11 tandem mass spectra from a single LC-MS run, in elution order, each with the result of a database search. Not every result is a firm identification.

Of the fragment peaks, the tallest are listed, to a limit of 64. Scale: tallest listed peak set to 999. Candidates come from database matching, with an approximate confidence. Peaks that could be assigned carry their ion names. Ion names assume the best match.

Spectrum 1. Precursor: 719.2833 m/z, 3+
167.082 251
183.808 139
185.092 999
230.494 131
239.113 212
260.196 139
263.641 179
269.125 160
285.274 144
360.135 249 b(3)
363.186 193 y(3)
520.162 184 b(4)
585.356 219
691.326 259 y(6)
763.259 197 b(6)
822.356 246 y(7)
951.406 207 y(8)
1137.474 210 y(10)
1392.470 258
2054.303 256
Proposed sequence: [Carbamidomethyl]-AC[Carbamidomethyl]AC[Carbamidomethyl]NEQQGEEMQEASEK, 40%; else something else, 60%

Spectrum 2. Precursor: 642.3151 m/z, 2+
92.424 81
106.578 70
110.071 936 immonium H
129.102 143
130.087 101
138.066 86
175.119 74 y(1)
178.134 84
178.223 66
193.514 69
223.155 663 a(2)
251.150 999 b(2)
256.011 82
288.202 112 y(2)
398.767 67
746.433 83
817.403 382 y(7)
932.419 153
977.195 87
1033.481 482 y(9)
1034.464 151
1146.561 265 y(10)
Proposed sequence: HLTN[Deamidated]EEAAEIR, 98%
Calculated mass: 1282.6153 Da

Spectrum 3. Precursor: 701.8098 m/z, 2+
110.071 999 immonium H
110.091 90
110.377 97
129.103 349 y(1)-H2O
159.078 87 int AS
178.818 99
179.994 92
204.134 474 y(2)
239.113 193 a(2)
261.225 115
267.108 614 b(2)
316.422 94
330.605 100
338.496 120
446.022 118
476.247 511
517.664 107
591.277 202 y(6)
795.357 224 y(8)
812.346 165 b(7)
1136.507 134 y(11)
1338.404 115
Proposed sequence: HEGHFGFNASN[Deamidated]GK, 70%; else HEGHFGFN[Deamidated]ASNGK, 15%; else something else, 15%
The fragments leave the site open.
From protein: Chaperonin GroEL (groEL, P42383)

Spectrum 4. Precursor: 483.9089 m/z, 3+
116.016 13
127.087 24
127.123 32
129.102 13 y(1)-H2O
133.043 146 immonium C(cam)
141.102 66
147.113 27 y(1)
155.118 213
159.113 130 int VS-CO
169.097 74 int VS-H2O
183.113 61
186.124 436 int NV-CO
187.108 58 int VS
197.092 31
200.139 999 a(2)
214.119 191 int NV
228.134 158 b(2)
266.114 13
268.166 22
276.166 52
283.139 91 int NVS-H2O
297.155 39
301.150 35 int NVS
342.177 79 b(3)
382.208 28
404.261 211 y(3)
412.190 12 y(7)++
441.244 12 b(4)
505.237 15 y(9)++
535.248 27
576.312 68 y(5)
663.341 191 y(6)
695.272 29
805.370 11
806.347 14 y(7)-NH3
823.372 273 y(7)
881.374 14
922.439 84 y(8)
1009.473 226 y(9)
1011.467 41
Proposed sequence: [Carbamidomethyl]-GLNVSVC[Carbamidomethyl]SGDTRK, 70%; else something else, 30%

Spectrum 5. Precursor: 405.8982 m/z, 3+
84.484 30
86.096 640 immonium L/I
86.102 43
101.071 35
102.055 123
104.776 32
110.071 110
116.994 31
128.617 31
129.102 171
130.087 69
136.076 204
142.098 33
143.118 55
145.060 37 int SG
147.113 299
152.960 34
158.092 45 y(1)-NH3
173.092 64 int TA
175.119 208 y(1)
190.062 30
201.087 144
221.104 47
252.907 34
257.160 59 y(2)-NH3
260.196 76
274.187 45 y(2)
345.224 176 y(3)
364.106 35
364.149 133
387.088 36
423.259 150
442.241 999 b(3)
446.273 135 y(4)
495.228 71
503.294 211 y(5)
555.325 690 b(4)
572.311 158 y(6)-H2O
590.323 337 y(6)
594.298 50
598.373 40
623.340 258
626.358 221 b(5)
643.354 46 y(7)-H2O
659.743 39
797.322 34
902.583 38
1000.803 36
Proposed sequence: [Carbamidomethyl]-RLDIASGTAVR, 70%; else something else, 30%

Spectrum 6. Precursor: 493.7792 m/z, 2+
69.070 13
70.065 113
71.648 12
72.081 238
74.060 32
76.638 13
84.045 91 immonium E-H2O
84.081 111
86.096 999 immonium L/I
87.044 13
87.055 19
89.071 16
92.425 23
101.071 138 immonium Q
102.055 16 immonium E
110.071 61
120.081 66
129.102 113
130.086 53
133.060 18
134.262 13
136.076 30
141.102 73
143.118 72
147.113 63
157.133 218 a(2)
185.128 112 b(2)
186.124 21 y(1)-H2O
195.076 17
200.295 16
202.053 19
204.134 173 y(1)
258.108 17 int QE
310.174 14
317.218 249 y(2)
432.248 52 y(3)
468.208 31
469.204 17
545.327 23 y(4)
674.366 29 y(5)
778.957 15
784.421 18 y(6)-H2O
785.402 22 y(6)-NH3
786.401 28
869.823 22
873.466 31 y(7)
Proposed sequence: LAQELDIK[Carbamidomethyl], 20%; else LAQELD[Carbamidomethyl]IK, 10%; else something else, 70%
The fragments leave the site open.

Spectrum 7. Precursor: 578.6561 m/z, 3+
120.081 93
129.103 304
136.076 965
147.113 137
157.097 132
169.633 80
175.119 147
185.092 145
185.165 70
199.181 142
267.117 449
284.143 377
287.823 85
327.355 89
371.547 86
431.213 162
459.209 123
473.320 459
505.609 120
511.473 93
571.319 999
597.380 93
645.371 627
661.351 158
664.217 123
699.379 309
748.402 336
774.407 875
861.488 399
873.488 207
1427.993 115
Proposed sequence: none found

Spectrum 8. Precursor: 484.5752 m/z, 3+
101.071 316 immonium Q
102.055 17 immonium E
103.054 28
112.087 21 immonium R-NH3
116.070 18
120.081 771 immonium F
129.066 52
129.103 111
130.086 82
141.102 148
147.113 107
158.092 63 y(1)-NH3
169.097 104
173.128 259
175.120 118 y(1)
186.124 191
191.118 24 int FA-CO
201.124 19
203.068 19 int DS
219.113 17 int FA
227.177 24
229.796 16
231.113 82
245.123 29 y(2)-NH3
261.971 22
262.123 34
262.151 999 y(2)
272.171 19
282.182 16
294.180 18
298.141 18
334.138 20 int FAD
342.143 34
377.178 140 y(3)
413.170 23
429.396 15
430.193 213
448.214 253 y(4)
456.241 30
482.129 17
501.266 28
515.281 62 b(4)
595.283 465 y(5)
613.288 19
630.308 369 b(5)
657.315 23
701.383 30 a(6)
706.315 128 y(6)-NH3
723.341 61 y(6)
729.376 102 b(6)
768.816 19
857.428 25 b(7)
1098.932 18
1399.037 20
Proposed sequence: [Carbamidomethyl]-SIKEDVQFADSR, 30%; else SIK[Carbamidomethyl]EDVQFADSR, 25%; else SIKE[Carbamidomethyl]DVQFADSR, 20%; else something else, 25%
The fragments leave the site open.

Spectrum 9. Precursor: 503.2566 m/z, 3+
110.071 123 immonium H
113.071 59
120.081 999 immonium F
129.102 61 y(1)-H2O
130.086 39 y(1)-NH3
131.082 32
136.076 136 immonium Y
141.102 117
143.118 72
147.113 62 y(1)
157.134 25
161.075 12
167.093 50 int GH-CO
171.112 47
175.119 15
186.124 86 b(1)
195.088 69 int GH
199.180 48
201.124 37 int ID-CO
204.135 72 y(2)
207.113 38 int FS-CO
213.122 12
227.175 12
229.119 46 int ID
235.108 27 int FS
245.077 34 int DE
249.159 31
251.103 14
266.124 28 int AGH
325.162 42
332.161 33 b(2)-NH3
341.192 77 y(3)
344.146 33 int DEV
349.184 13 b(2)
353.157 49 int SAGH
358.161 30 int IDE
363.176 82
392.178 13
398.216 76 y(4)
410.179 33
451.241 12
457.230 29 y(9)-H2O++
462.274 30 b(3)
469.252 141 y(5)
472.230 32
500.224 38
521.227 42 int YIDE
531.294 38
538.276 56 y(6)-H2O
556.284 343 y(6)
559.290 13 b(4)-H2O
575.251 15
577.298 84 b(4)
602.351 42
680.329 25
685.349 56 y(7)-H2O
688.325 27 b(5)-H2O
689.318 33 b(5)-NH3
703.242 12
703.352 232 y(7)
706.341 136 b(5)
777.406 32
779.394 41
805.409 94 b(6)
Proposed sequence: [Carbamidomethyl]-KYIDEVFSAGHGK, 85%; else something else, 15%
Calculated mass: 1506.7467 Da

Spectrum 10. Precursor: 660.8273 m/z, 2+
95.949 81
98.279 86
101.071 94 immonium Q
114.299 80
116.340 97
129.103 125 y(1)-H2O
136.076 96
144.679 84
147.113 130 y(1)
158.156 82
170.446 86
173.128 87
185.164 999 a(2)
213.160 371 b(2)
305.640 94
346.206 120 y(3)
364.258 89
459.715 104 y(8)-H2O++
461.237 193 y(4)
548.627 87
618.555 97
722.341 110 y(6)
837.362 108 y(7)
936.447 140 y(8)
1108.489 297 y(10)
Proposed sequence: IVGDVDFNN[Deamidated]AQK, 95%
Calculated mass: 1319.6357 Da
From protein: Bifunctional protein FolD (folD, A0A4Y4UP56)

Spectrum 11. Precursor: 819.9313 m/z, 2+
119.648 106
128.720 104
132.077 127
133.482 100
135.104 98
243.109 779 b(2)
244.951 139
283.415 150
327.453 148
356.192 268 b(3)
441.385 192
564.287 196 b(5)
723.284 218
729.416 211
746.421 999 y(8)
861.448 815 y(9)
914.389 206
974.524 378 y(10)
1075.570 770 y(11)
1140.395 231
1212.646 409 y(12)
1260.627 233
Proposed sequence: NQLAHTLN[Deamidated]GSSLAVGR, 90%
Calculated mass: 1637.8485 Da
From protein: Serine--tRNA ligase (serS, P56458)

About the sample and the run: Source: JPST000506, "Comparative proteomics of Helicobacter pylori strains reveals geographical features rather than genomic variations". Experimental condition: organism: Helicobacter pylori. Digestion protease: trypsin.